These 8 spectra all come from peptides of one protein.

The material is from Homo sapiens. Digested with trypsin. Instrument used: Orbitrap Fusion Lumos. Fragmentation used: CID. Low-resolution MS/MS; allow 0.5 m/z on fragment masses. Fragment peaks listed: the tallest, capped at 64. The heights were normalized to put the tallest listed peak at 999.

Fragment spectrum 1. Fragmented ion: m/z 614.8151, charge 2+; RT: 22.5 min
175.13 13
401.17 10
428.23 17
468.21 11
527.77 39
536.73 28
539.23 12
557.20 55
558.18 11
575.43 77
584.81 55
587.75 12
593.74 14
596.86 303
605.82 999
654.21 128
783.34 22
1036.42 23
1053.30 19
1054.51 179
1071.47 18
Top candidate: (+304.21)-YADERDR (98%)
Interpreted peaks:
175.13 13 y1+
401.17 10 ?
428.23 17 y3-H2O+
468.21 11 b1+
527.77 39 b6++
536.73 28 ?
539.23 12 b2+
557.20 55 y4-H2O+
558.18 11 ?
575.43 77 y4+
584.81 55 ?
587.75 12 ?
593.74 14 ?
596.86 303 ?
605.82 999 prec-H2O++
654.21 128 b3+
783.34 22 b4+
1036.42 23 b6-H2O+
1053.30 19 ?
1054.51 179 b6+
1071.47 18 ?

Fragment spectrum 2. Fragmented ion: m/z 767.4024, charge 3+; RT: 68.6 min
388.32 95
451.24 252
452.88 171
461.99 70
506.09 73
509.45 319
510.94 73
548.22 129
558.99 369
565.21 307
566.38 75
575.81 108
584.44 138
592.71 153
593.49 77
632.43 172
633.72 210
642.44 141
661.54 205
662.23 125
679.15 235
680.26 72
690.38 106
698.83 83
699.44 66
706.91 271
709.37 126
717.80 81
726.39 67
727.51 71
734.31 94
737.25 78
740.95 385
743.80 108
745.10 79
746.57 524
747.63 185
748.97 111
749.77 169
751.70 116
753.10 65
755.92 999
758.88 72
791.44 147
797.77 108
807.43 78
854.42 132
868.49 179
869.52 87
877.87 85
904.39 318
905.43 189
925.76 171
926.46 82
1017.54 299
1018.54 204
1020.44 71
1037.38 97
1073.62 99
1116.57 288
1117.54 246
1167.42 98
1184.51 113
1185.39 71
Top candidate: (+304.21)-LEDEILVM(+15.99)DDQNNK(+304.21) (99%)
Interpreted peaks:
388.32 95 ?
451.24 252 y1+
452.88 171 ?
461.99 70 ?
506.09 73 ?
509.45 319 b6++
510.94 73 ?
548.22 129 y2-NH3+
558.99 369 b7++
565.21 307 y2+
566.38 75 y2+ iso1
575.81 108 ?
584.44 138 ?
592.71 153 y7++
593.49 77 ?
632.43 172 b8++
633.72 210 ?
642.44 141 y8++
661.54 205 ?
662.23 125 b3+
679.15 235 ?
680.26 72 ?
690.38 106 ?
698.83 83 y9++
699.44 66 ?
706.91 271 ?
709.37 126 ?
717.80 81 ?
726.39 67 ?
727.51 71 ?
734.31 94 ?
737.25 78 ?
740.95 385 ?
743.80 108 ?
745.10 79 ?
746.57 524 ?
747.63 185 ?
748.97 111 ?
749.77 169 ?
751.70 116 ?
753.10 65 ?
755.92 999 ?
758.88 72 ?
791.44 147 b4+
797.77 108 ?
807.43 78 y4+
854.42 132 ?
868.49 179 b12++ or y12-H2O++
869.52 87 ?
877.87 85 y12++
904.39 318 b5+
905.43 189 ?
925.76 171 ?
926.46 82 ?
1017.54 299 b6+
1018.54 204 b6+ iso1
1020.44 71 y6-NH3+
1037.38 97 y6+
1073.62 99 ?
1116.57 288 b7+
1117.54 246 b7+ iso1
1167.42 98 y7-NH3+
1184.51 113 y7+
1185.39 71 y7+ iso1

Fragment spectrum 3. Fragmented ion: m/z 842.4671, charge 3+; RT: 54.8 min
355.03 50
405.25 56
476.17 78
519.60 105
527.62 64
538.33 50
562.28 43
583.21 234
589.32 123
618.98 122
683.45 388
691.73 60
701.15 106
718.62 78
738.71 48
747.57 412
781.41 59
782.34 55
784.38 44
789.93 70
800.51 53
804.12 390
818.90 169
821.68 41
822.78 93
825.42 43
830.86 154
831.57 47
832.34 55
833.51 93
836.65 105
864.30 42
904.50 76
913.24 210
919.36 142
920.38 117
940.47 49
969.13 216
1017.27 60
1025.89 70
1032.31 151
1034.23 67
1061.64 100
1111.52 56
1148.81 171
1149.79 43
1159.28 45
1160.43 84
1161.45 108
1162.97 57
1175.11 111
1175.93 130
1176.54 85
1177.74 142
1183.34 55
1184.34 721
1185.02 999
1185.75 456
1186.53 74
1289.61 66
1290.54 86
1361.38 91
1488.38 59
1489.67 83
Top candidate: (+304.21)-K(+304.21)ATQQAEQLSNELATER (99%)
Interpreted peaks:
355.03 50 ?
405.25 56 y3+
476.17 78 y4+
519.60 105 b4++
527.62 64 ?
538.33 50 ?
562.28 43 ?
583.21 234 b5++
589.32 123 y5+
618.98 122 b6++
683.45 388 b7++
691.73 60 ?
701.15 106 y6-NH3+
718.62 78 ?
738.71 48 ?
747.57 412 b8++
781.41 59 ?
782.34 55 ?
784.38 44 ?
789.93 70 ?
800.51 53 ?
804.12 390 b9++
818.90 169 ?
821.68 41 ?
822.78 93 ?
825.42 43 ?
830.86 154 ?
831.57 47 ?
832.34 55 y7+
833.51 93 ?
836.65 105 prec-H2O+++
864.30 42 ?
904.50 76 b11++
913.24 210 ?
919.36 142 y8+
920.38 117 ?
940.47 49 ?
969.13 216 b12++
1017.27 60 ?
1025.89 70 ?
1032.31 151 y9+
1034.23 67 ?
1061.64 100 ?
1111.52 56 b15++
1148.81 171 ?
1149.79 43 ?
1159.28 45 ?
1160.43 84 y10+
1161.45 108 ?
1162.97 57 ?
1175.11 111 ?
1175.93 130 b16++
1176.54 85 ?
1177.74 142 ?
1183.34 55 ?
1184.34 721 ?
1185.02 999 ?
1185.75 456 ?
1186.53 74 ?
1289.61 66 y11+
1290.54 86 ?
1361.38 91 ?
1488.38 59 ?
1489.67 83 ?

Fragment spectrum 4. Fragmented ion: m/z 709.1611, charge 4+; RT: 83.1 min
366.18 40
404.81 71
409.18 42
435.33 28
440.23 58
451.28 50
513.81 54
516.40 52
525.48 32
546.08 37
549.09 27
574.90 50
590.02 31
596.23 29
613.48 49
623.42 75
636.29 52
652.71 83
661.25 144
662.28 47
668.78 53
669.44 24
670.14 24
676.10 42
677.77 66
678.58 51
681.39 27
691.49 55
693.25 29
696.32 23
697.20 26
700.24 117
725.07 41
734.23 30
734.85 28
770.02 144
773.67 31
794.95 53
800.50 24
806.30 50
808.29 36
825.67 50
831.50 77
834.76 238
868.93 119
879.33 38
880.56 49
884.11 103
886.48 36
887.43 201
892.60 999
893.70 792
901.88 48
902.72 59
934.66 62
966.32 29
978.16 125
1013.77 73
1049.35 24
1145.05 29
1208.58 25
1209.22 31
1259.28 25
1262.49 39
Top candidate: (+304.21)-LQDFASTVEALEEGK(+304.21)K(+304.21)R (99%)
Interpreted peaks:
366.18 40 ?
404.81 71 ?
409.18 42 ?
435.33 28 ?
440.23 58 ?
451.28 50 ?
513.81 54 ?
516.40 52 ?
525.48 32 ?
546.08 37 ?
549.09 27 ?
574.90 50 ?
590.02 31 ?
596.23 29 ?
613.48 49 ?
623.42 75 ?
636.29 52 ?
652.71 83 y12+++
661.25 144 b3+
662.28 47 b3+ iso1
668.78 53 ?
669.44 24 ?
670.14 24 ?
676.10 42 ?
677.77 66 ?
678.58 51 ?
681.39 27 ?
691.49 55 ?
693.25 29 ?
696.32 23 ?
697.20 26 ?
700.24 117 ?
725.07 41 ?
734.23 30 ?
734.85 28 ?
770.02 144 y8++
773.67 31 ?
794.95 53 ?
800.50 24 ?
806.30 50 ?
808.29 36 ?
825.67 50 ?
831.50 77 ?
834.76 238 y9++
868.93 119 ?
879.33 38 ?
880.56 49 ?
884.11 103 y10++
886.48 36 ?
887.43 201 b16+++
892.60 999 ?
893.70 792 ?
901.88 48 ?
902.72 59 ?
934.66 62 y11++
966.32 29 ?
978.16 125 y12++
1013.77 73 y13++
1049.35 24 ?
1145.05 29 ?
1208.58 25 ?
1209.22 31 ?
1259.28 25 ?
1262.49 39 ?

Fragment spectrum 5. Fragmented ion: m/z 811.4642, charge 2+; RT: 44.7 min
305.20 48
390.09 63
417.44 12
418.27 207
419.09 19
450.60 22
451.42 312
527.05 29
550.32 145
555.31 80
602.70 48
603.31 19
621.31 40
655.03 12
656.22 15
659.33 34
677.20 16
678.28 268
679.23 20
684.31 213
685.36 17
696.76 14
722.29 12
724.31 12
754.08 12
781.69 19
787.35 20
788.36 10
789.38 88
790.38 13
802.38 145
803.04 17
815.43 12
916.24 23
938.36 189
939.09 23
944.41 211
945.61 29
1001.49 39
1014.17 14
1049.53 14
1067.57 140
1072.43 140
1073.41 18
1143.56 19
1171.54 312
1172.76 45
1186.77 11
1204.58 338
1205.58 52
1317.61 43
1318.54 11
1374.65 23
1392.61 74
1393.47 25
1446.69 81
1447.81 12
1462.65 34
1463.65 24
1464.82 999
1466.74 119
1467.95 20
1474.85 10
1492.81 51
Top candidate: (+304.21)-LHEMEGAVK(+304.21) (99%)
Interpreted peaks:
305.20 48 ?
390.09 63 ?
417.44 12 ?
418.27 207 b1+
419.09 19 b1+ iso1
450.60 22 ?
451.42 312 y1+
527.05 29 ?
550.32 145 y2+
555.31 80 b2+
602.70 48 y8++
603.31 19 ?
621.31 40 y3+
655.03 12 ?
656.22 15 ?
659.33 34 ?
677.20 16 ?
678.28 268 y4+
679.23 20 y4+ iso1
684.31 213 b3+
685.36 17 b3+ iso1
696.76 14 ?
722.29 12 ?
724.31 12 ?
754.08 12 ?
781.69 19 ?
787.35 20 a4+
788.36 10 ?
789.38 88 y5-H2O+
790.38 13 ?
802.38 145 prec-H2O++
803.04 17 ?
815.43 12 ?
916.24 23 ?
938.36 189 y6+
939.09 23 ?
944.41 211 b5+
945.61 29 b5+ iso1
1001.49 39 b6+
1014.17 14 ?
1049.53 14 y7-H2O+
1067.57 140 y7+
1072.43 140 b7+
1073.41 18 b7+ iso1
1143.56 19 ?
1171.54 312 b8+
1172.76 45 ?
1186.77 11 ?
1204.58 338 y8+
1205.58 52 y8+ iso1
1317.61 43 ?
1318.54 11 ?
1374.65 23 ?
1392.61 74 ?
1393.47 25 ?
1446.69 81 ?
1447.81 12 ?
1462.65 34 ?
1463.65 24 ?
1464.82 999 ?
1466.74 119 ?
1467.95 20 ?
1474.85 10 ?
1492.81 51 ?

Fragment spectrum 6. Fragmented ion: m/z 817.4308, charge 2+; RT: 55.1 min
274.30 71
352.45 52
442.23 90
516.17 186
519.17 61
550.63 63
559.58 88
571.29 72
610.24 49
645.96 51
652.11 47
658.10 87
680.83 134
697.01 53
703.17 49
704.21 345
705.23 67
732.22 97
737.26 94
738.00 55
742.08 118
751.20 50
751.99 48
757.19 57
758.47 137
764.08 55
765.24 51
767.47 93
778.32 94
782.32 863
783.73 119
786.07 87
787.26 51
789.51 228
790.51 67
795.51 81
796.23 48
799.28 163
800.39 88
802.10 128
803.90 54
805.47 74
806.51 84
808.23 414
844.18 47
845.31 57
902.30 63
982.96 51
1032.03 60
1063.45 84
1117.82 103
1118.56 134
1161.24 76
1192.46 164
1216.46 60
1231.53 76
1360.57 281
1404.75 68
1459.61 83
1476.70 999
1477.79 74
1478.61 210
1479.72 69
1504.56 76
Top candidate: (+304.21)-HESMISELEVR (99%)
Interpreted peaks:
274.30 71 y2+
352.45 52 ?
442.23 90 b1+
516.17 186 y4+
519.17 61 ?
550.63 63 ?
559.58 88 ?
571.29 72 b2+
610.24 49 ?
645.96 51 ?
652.11 47 ?
658.10 87 b3+
680.83 134 b9++
697.01 53 ?
703.17 49 ?
704.21 345 ?
705.23 67 ?
732.22 97 y6+
737.26 94 ?
738.00 55 ?
742.08 118 ?
751.20 50 ?
751.99 48 ?
757.19 57 ?
758.47 137 ?
764.08 55 ?
765.24 51 ?
767.47 93 ?
778.32 94 ?
782.32 863 ?
783.73 119 ?
786.07 87 ?
787.26 51 ?
789.51 228 b4+
790.51 67 b4+ iso1
795.51 81 ?
796.23 48 ?
799.28 163 ?
800.39 88 ?
802.10 128 ?
803.90 54 ?
805.47 74 ?
806.51 84 ?
808.23 414 prec-H2O++
844.18 47 ?
845.31 57 y7+
902.30 63 b5+
982.96 51 ?
1032.03 60 ?
1063.45 84 y9+
1117.82 103 ?
1118.56 134 b7+
1161.24 76 ?
1192.46 164 y10+
1216.46 60 ?
1231.53 76 b8+
1360.57 281 b9+
1404.75 68 ?
1459.61 83 b10+
1476.70 999 ?
1477.79 74 ?
1478.61 210 ?
1479.72 69 ?
1504.56 76 ?

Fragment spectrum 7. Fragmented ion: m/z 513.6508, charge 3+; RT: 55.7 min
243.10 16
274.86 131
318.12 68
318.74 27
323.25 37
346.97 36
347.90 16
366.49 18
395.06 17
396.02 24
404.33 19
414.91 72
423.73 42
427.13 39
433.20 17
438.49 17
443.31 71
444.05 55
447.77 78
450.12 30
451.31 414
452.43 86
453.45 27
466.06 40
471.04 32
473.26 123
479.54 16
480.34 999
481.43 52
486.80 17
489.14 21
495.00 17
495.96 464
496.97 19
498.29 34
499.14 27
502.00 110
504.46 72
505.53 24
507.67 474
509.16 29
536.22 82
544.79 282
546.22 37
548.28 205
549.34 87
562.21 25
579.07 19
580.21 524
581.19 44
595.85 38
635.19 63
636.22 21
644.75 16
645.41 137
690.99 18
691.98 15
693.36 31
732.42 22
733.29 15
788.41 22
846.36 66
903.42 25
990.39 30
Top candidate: (+304.21)-QLVSNLEK(+304.21) (99%)
Interpreted peaks:
243.10 16 ?
274.86 131 ?
318.12 68 ?
318.74 27 ?
323.25 37 ?
346.97 36 ?
347.90 16 ?
366.49 18 ?
395.06 17 ?
396.02 24 ?
404.33 19 ?
414.91 72 ?
423.73 42 b5++
427.13 39 ?
433.20 17 ?
438.49 17 ?
443.31 71 ?
444.05 55 ?
447.77 78 y5++
450.12 30 ?
451.31 414 y1+
452.43 86 y1+ iso1
453.45 27 ?
466.06 40 ?
471.04 32 ?
473.26 123 ?
479.54 16 ?
480.34 999 b6++
481.43 52 ?
486.80 17 ?
489.14 21 ?
495.00 17 ?
495.96 464 ?
496.97 19 ?
498.29 34 ?
499.14 27 ?
502.00 110 ?
504.46 72 ?
505.53 24 ?
507.67 474 prec-H2O+++
509.16 29 ?
536.22 82 b7-H2O++ or b7-NH3++
544.79 282 b7++ or y7-H2O++
546.22 37 b2+
548.28 205 ?
549.34 87 ?
562.21 25 y2-H2O+
579.07 19 ?
580.21 524 y2+
581.19 44 y2+ iso1
595.85 38 ?
635.19 63 ?
636.22 21 ?
644.75 16 ?
645.41 137 b3+
690.99 18 ?
691.98 15 ?
693.36 31 y3+
732.42 22 b4+
733.29 15 ?
788.41 22 ?
846.36 66 b5+
903.42 25 ?
990.39 30 ?

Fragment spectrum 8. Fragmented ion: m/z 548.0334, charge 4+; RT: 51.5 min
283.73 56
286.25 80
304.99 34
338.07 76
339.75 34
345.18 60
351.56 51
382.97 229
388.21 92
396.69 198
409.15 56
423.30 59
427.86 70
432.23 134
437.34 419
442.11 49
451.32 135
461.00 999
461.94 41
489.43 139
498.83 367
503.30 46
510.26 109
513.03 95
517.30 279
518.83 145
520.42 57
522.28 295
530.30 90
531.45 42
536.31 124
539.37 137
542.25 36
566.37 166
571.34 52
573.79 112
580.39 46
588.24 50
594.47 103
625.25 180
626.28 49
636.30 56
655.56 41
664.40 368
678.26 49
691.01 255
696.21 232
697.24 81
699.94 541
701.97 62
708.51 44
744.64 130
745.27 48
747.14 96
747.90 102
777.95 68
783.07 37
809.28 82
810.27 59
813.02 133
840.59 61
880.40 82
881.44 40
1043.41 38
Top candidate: (+304.21)-HEMPPHIYAIADTAYR (99%)
Interpreted peaks:
283.73 56 ?
286.25 80 b2++
304.99 34 ?
338.07 76 y2+
339.75 34 ?
345.18 60 ?
351.56 51 ?
382.97 229 ?
388.21 92 ?
396.69 198 ?
409.15 56 y3+
423.30 59 ?
427.86 70 ?
432.23 134 ?
437.34 419 b8+++
442.11 49 b1+
451.32 135 ?
461.00 999 b9+++
461.94 41 ?
489.43 139 ?
498.83 367 b10+++
503.30 46 ?
510.26 109 y4+
513.03 95 ?
517.30 279 b6++
518.83 145 ?
520.42 57 ?
522.28 295 y9++
530.30 90 ?
531.45 42 ?
536.31 124 ?
539.37 137 ?
542.25 36 ?
566.37 166 ?
571.34 52 b2+
573.79 112 b7++
580.39 46 ?
588.24 50 ?
594.47 103 b13+++
625.25 180 y5+
626.28 49 y5+ iso1
636.30 56 ?
655.56 41 b8++
664.40 368 ?
678.26 49 y6-H2O+
691.01 255 b9++
696.21 232 y6+
697.24 81 y6+ iso1
699.94 541 ?
701.97 62 ?
708.51 44 ?
744.64 130 y13++
745.27 48 ?
747.14 96 ?
747.90 102 ?
777.95 68 ?
783.07 37 b11++
809.28 82 y7+
810.27 59 ?
813.02 133 ?
840.59 61 b12++
880.40 82 y8+
881.44 40 y8+ iso1
1043.41 38 y9+

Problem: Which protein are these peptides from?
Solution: Myosin-11 (MYH11, P35749).